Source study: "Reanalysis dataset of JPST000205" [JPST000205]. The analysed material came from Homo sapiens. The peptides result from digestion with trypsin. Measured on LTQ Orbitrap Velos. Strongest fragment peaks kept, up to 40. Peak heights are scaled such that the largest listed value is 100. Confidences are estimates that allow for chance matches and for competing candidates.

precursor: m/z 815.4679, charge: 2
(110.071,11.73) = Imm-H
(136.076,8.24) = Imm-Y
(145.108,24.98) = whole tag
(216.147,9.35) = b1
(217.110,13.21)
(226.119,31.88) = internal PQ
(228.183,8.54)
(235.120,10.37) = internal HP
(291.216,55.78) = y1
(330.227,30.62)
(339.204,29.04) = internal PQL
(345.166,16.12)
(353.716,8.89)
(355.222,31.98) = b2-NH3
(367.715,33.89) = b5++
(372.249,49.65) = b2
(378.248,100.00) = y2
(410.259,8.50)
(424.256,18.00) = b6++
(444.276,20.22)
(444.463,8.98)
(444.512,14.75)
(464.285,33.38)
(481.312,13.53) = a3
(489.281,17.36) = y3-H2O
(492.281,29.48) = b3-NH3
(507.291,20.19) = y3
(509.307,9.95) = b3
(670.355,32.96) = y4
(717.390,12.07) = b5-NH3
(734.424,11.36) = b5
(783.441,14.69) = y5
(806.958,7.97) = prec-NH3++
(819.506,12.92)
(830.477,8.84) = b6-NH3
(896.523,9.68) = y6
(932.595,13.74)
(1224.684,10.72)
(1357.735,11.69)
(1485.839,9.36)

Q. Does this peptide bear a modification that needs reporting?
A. Affirmative: an iTRAQ 4-plex tag on the N-terminus and an iTRAQ 4-plex tag on K11.

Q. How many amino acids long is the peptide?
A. 11 residues.

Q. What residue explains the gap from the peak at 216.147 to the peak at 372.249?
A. Between the peaks lies a gap of 156.102, matching arginine (R), for which the residue mass is 156.101.

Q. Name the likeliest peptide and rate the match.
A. [iTRAQ4plex]-ARHPQLLYESK[iTRAQ4plex], probability 99%

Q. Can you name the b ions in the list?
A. b1, b2, b3, b5 and b6.

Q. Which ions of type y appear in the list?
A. y1, y2, y3, y4, y5 and y6.

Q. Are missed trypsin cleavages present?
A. The enzyme failed to cut after R2, giving a count of 1.

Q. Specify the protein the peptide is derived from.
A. Casein kinase I isoform alpha (CSNK1A1, P48729), residues 52 to 62.